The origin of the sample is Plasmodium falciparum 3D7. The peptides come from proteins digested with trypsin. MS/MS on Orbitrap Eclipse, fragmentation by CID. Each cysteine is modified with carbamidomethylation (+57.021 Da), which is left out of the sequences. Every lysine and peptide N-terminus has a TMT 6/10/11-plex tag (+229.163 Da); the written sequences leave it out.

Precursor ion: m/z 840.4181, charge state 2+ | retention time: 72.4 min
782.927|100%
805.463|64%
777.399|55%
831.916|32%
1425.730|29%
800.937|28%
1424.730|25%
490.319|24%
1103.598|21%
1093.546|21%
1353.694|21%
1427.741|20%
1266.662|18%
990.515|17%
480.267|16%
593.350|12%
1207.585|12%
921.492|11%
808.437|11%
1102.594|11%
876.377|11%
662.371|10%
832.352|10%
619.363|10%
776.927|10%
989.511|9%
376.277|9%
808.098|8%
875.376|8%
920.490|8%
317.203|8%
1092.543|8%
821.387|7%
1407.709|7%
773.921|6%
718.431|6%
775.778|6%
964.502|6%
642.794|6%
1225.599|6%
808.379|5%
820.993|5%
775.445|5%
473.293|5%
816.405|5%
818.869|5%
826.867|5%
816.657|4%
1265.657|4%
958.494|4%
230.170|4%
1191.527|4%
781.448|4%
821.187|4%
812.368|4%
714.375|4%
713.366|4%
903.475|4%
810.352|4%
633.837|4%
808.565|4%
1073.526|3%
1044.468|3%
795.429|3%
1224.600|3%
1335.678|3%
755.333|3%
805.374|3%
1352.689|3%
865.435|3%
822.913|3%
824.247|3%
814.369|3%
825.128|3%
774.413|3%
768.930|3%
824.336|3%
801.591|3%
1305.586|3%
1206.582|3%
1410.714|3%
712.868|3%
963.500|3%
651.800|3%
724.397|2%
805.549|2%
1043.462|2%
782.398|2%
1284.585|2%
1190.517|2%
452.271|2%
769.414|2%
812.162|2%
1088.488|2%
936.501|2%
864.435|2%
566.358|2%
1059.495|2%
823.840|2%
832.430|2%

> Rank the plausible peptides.
SYIS(+79.97)DSVENK - confident, 99%

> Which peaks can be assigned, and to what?
m/z 230.170: intact tag
m/z 317.203: b1
m/z 376.277: y1
m/z 452.271: a2
m/z 473.293: y2-NH3
m/z 480.267: b2
m/z 490.319: y2
m/z 593.350: b3
m/z 619.363: y3
m/z 662.371: b4-H3PO4
m/z 718.431: y4
m/z 777.399: b5-H3PO4
m/z 805.463: y5
m/z 864.435: b6-H3PO4
m/z 875.376: b5
m/z 920.490: y6
m/z 963.500: b7-H3PO4
m/z 989.511: y7-H3PO4
m/z 1043.462: b7-H2O
m/z 1092.543: b8-H3PO4
m/z 1102.594: y8-H3PO4
m/z 1190.517: b8
m/z 1206.582: b9-H3PO4
m/z 1265.657: y9-H3PO4